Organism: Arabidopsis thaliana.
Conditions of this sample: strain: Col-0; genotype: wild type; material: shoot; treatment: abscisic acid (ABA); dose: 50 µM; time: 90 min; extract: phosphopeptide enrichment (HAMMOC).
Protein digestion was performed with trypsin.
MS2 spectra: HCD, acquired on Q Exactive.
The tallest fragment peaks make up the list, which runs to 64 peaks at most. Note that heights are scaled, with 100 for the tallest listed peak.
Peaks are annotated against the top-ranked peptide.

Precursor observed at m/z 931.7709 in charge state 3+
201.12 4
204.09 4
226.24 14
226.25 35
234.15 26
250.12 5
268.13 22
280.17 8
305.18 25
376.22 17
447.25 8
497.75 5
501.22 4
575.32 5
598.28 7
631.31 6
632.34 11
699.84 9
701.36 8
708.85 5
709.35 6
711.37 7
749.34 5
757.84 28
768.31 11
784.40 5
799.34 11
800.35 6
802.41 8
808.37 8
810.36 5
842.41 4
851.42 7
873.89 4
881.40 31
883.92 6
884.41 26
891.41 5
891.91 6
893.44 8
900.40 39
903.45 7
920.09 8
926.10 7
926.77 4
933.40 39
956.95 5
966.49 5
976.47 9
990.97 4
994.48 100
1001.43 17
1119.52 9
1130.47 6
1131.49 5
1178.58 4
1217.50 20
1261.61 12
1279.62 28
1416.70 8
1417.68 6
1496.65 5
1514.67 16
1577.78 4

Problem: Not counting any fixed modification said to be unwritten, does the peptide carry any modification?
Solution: Yes. Modification(s): phosphorylation on S22.

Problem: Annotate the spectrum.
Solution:
y2+: 234.15
y3+: 305.18
y4+: 376.22
y5+: 447.25
y7+: 575.32
y8+: 632.34
y9+: 799.34
y11+: 1001.43
y11++: 501.22
y12+: 1130.47
y13+: 1217.50
y16+: 1514.67
y16++: 757.84
y17++: 808.37
y19++: 900.40
y20++: 956.95
b10+: 881.40
b11+: 994.48
b13+: 1178.58
b14+: 1279.62
y9-H3PO4+: 701.36
y10-H3PO4+: 802.41
y11-H3PO4+: 903.45
y13-H3PO4+: 1119.52
y16-H3PO4+: 1416.70
y16-H2O+: 1496.65
y16-H3PO4++: 708.85
y19-H3PO4++: 851.42
b11-H2O+: 976.47
b14-H2O+: 1261.61
a11+: 966.49
p-NH3+++: 926.10
SL internal: 201.12
y16-H3PO4++ isotope: 709.35

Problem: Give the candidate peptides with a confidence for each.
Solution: APDPGGSGEILPSTPSLSETTS[+79.9663]GGAAAASK (confidence 0.98)

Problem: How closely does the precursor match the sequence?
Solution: The computed m/z is 931.7657; the error is therefore +5.6 ppm.

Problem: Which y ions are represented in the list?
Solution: y2, y3, y4, y5, y7, y8, y9, y11, y12, y13, y16, y17, y19 and y20.

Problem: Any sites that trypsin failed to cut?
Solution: Count: 0.

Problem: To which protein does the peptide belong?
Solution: SWI/SNF complex subunit SWI3B (SWI3B, Q84JG2), residues 5 to 34.